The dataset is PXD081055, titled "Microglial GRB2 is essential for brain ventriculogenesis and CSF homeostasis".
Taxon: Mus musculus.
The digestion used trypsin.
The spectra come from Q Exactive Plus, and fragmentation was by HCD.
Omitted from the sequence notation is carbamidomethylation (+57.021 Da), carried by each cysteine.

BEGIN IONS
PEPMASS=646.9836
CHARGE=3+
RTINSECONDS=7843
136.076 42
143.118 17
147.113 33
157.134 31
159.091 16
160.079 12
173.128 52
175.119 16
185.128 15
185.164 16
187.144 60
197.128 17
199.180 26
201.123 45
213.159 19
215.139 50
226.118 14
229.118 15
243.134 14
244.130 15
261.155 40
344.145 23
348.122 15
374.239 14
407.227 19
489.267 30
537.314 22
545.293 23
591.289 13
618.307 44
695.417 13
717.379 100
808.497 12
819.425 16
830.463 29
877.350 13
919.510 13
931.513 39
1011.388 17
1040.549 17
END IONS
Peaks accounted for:
m/z 147.113: y1 +K
m/z 261.155: y2 +N
m/z 374.239: y3 +I
m/z 489.267: y4 +D
m/z 618.307: y5 +E
m/z 717.379: y6 +V
m/z 830.463: y7 +I
m/z 931.513: y8 +T
m/z 348.122: b3 +MTD
m/z 244.130: y2-NH3
m/z 877.350: b8-H2O
m/z 344.145: internal VED
ID: MTDIM[+15.9949]TEGITIVEDINK (95%); M[+15.9949]TDIMTEGITIVEDINK (5%)
Mods: oxidation on M5
Elemental formula: C81H139N19O31S2
Calculated mass: 1937.9326 Da
Mass error: -1.9 ppm
Protein match: Syntaxin-binding protein 1 (Stxbp1, O08599)
Order not shown by the fragments: M1-D3, I4-I9